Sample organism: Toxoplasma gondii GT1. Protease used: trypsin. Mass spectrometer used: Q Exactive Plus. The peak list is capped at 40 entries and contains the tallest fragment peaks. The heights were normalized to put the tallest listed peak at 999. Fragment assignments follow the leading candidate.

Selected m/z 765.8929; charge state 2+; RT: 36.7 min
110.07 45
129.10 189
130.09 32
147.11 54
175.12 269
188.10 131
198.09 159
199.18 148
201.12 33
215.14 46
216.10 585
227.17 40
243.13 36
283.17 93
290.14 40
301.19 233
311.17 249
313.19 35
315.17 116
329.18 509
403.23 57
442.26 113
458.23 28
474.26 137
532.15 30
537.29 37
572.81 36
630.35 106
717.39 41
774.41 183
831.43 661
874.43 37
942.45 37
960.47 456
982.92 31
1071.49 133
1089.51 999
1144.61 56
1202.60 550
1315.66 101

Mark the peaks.
ion	m/z
y11	1089.51
y9	831.43
b2	216.10
y12	1202.60
b3	329.18
y10	960.47
y1	175.12
b3-H2O	311.17
a3	301.19
y8	774.41
b2-H2O	198.09
int(LI-CO)	199.18
y4	474.26
y11-H2O	1071.49
a2	188.10
int(SGVA)	315.17
b4	442.26
y6	630.35
y3	403.23
int(TL)	215.14
y7	717.39
y2	290.14
int(LI)	227.17
int(IE)	243.13

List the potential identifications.
NTLIEEGGSGVALDR, confident

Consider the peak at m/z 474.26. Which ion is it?
mz=474.26; ion=y4; description=the last 4 residues (ALDR), charge 1+

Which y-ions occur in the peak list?
y1, y2, y3, y4, y6, y7, y8, y9, y10, y11 and y12.

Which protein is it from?
DUF3228 domain-containing protein (TGGT1_203450, S7UVV0), residues 427 to 441.

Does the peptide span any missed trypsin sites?
Missed cleavages: none.